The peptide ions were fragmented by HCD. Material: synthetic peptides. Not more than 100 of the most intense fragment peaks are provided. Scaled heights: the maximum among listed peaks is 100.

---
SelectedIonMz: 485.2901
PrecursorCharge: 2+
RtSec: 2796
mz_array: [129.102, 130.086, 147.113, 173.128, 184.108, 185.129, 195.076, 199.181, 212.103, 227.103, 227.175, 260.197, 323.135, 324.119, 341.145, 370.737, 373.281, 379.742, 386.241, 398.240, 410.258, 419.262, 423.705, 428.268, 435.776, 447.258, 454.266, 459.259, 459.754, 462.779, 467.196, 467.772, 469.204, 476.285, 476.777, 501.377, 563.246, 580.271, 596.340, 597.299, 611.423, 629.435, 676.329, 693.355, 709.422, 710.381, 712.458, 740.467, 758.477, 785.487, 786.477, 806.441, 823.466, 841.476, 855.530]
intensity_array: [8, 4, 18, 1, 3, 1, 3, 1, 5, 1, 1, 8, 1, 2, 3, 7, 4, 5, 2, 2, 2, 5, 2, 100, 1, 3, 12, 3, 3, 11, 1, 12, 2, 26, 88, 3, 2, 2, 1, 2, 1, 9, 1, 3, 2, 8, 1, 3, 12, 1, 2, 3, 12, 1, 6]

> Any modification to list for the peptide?
Nope.

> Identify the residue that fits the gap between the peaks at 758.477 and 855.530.
The residue mass of proline (P) is 97.053, which matches the gap of 97.053.

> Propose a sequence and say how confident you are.
* NPEQKIIK (99%)

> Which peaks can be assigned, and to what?
129.10 [y1-H2O], 130.09 [y1-NH3], 147.11 [y1], 184.11 [a2], 195.08 [b2-NH3], 199.18 [int II-CO], 212.10 [b2], 227.10 [int PE], 227.18 [int II], 260.20 [y2], 323.14 [b3-H2O], 324.12 [b3-NH3], 341.15 [b3], 370.74 [y6-H2O++], 373.28 [y3], 379.74 [y6++], 419.26 [y7-H2O++], 428.27 [y7++], 469.20 [b4], 476.29 [precursor-H2O++], 476.78 [precursor-NH3++], 501.38 [y4], 580.27 [b5-NH3], 596.34 [int PEQKI], 597.30 [b5], 629.44 [y5], 693.36 [b6-NH3], 709.42 [int PEQKII], 710.38 [b6], 740.47 [y6-H2O], 758.48 [y6], 806.44 [b7-NH3], 823.47 [b7], 855.53 [y7]

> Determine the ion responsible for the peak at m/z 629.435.
m/z 629.435 is identified as y5, representing the last 5 residues (QKIIK), charge 1+.

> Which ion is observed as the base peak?
Assignment for m/z 428.268: y7++, i.e. the last 7 residues (PEQKIIK), charge 2+.

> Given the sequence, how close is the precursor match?
The mass error is +0.2 ppm, as the calculated m/z is 485.2900.